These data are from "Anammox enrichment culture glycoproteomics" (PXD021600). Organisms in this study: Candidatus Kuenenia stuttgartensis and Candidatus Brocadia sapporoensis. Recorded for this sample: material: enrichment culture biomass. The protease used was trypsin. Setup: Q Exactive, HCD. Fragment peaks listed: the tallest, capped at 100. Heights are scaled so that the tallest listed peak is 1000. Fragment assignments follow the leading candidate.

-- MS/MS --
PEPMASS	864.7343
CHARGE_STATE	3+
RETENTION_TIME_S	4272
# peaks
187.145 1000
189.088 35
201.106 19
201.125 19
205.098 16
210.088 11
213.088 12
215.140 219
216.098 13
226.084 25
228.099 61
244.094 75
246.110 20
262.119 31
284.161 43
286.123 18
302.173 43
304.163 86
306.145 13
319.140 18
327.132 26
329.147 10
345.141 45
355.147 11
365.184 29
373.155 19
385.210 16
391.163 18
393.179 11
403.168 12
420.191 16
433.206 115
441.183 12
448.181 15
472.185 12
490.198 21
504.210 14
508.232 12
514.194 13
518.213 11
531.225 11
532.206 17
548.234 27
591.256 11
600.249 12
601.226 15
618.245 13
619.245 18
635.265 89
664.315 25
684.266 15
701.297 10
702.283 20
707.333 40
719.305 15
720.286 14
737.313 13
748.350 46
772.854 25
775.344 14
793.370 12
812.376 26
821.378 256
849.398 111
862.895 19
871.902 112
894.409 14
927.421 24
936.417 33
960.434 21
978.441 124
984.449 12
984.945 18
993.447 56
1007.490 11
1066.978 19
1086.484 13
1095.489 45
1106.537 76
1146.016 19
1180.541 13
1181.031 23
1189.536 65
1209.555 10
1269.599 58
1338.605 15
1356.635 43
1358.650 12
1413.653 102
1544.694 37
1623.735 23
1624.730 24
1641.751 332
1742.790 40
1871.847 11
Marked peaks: 304.163: y2+ +ER; 433.206: y3+ +E; 548.234: y4+ +D; 635.265: y5+ +S; 748.350: y6+ +L; 849.398: y7+ +T; 978.441: y8+ +E; 1106.537: y9+ +K; 1269.599: y10+ +Y; 1356.635: y11+ +S; 1413.653: y12+ +G; 707.333: y12++; 1544.694: y13+ +M; 772.854: y13++; 1641.751: y14+ +P; 821.378: y14++; 1742.790: y15+ +T; 871.902: y15++; 1871.847: y16+ +E; 936.417: y16++; 993.447: y17++ +N; 1066.978: y18++ +F; 1095.489: y19++ +G; 1146.016: y20++ +T; 1189.536: y21++ +S; 215.140: b2+ +TI; 302.173: b3+ +S; 618.245: y5-NH3+; 960.434: y8-H2O+; 1623.735: y14-H2O+; 1624.730: y14-NH3+; 812.376: y14-H2O++; 862.895: y15-H2O++; 927.421: y16-H2O++; 984.449: y17-H2O++; 1086.484: y19-H2O++; 284.161: b3-H2O+; 385.210: b4-H2O+; 187.145: a2+; 189.088: int. ST; 201.125: int. IS; 205.098: int. GF; 216.098: int. NE-CO; 226.084: int. NE-H2O; 228.099: int. STG-H2O; 244.094: int. NE; 246.110: int. STG; 262.119: int. FN; 286.123: int. PMG; 306.145: int. TGF; 319.140: int. GFN; 327.132: int. NET-H2O; 345.141: int. NET; 373.155: int. PMGS; 391.163: int. FNE; 393.179: int. STGF; 420.191: int. TGFN; 448.181: int. GFNE; 664.315: int. PMGSYK; 984.945: y17-H2O++ isotope
Matches: {"TISTGFNETPMGSYKETLSDEER": "99%"}
Modified residues: none
Molecular formula: C109H170N28O43S
Theoretical neutral mass: 2591.1697 Da
Backbone bonds with an ion: 20 of 22
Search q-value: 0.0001